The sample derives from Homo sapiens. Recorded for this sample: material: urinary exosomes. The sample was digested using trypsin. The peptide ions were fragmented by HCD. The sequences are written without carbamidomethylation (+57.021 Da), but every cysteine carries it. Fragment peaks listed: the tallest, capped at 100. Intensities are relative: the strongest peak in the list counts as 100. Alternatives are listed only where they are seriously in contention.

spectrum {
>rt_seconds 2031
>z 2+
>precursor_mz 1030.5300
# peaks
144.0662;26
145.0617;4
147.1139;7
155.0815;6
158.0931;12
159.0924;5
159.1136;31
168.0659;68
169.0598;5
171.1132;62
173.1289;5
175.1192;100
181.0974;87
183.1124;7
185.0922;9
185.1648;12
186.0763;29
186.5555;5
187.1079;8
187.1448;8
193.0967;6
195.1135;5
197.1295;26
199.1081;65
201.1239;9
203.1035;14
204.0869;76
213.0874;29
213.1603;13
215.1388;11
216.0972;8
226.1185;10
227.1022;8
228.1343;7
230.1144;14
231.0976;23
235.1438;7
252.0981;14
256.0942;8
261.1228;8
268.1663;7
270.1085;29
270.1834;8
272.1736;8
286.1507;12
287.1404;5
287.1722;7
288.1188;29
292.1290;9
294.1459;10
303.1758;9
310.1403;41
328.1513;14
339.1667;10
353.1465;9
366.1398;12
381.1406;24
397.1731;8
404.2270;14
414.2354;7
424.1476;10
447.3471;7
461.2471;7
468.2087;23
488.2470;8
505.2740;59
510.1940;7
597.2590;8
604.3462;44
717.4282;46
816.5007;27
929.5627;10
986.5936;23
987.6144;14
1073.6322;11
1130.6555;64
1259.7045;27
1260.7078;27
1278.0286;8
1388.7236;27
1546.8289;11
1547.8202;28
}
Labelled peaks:
175.1192,y1+
1130.6555,y11+
505.2740,y4+
717.4282,y6+
604.3462,y5+
310.1403,internal PTE-H2O
159.1136,a2+
288.1188,internal TEG
270.1085,internal TEG-H2O
1260.7078,y12+ iso1
1259.7045,y12+
1388.7236,y13+
816.5007,y7+
986.5936,y9+
328.1513,internal PTE
404.2270,y3+
286.1507,y2-NH3+
158.0931,y1-NH3+
1546.8289,y15+
1073.6322,y10+
929.5627,y8+
303.1758,y2+
270.1834,internal GLV
187.1079,b2+
488.2470,y4-NH3+
Top hit: SVPTEGTEEGSGLVLVTTQR, very high, 99%
Chemical formula: C86H146N24O34
Monoisotopic mass: 2059.0433 Da
Bond coverage: 15 of 19
From protein: Fibrocystin (PKHD1, P08F94)
Position in protein: 761-780
Protein's organism: Homo sapiens
Order taken from the database: S1-V2, P3-E5, G6-T7